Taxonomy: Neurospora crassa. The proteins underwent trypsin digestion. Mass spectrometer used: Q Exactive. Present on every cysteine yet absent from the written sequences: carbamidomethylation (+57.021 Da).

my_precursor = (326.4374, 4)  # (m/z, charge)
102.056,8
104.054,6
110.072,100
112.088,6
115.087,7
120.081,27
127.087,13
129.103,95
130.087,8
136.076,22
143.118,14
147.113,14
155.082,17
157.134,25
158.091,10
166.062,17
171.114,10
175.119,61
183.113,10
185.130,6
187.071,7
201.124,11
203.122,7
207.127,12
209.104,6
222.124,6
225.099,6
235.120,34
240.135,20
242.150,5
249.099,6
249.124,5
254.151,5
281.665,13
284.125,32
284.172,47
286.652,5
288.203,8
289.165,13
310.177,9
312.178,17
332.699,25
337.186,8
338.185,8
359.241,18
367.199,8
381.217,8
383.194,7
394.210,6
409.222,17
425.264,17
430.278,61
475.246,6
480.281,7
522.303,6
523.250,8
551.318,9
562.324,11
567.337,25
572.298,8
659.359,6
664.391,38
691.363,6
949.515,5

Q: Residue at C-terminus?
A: It is arginine (R).

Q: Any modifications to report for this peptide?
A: The answer is no.

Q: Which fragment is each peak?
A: 110.072 = immonium H; 175.119 = y1; 430.278 = y4; 284.172 = y5(2+); 664.391 = y6; 235.120 = internal-PH; 284.125 = internal-PGE; 120.081 = b2-18(2+); 567.337 = y5; 332.699 = y6(2+); 157.134 = internal-AL-28; 240.135 = b2-17; 359.241 = y3; 155.082 = internal-PG; 127.087 = internal-PG-28; 207.127 = y4-17(2+); 158.091 = y1-17; 523.250 = b5-17; 102.056 = immonium E; 337.186 = b3-17; 288.203 = y2; 187.071 = internal-GE; 383.194 = internal-PGEV; 394.210 = b4-17; 209.104 = internal-HA; 112.088 = immonium R-17; 185.130 = internal-AL; 949.515 = y9

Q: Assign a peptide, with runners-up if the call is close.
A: QKPGEVPHAALR 0.99